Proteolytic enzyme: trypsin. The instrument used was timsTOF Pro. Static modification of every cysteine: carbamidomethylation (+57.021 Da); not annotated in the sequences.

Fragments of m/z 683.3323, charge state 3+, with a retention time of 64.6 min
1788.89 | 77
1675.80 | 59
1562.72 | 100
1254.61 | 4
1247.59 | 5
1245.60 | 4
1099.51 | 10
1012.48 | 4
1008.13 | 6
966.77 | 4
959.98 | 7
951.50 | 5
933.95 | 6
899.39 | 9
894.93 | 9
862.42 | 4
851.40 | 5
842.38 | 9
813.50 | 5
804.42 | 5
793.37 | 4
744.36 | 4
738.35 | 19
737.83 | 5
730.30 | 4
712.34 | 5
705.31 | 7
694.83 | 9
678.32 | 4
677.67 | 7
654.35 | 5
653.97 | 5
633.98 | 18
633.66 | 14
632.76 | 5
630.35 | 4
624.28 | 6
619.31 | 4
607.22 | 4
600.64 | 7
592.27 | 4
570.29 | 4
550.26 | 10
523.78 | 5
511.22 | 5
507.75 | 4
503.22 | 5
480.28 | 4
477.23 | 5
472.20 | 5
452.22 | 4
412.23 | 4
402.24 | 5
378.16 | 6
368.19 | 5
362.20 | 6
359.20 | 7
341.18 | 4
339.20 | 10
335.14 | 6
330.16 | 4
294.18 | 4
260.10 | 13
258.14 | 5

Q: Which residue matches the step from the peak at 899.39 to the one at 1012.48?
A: gap=113.09; residue=leucine or isoleucine (L/I); residue mass=113.08

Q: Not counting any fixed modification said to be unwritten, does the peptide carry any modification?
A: Modifications to report: none.

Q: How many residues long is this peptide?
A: Residues: 20.

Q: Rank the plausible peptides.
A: MQLLSSAAFSLGHGGNDSQK
Confidence: 99%
Other possibilities: none

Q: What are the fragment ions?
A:
1562.72,y16+
1788.89,y18+
1675.80,y17+
738.35,y15++
260.10,b2+
550.26,y11++
1099.51,y11+
694.83,y14++
899.39,y9+
842.38,y8+
705.31,y7+
677.67,precursor-NH3+++
362.20,y3+
477.23,y4+
258.14,y2-NH3+
1012.48,y10+

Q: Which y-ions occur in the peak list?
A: y3, y4, y7, y8, y9, y10, y11, y14, y15, y16, y17 and y18.

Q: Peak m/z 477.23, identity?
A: m/z 477.23 is y4+: the last 4 residues (DSQK), charge 1+.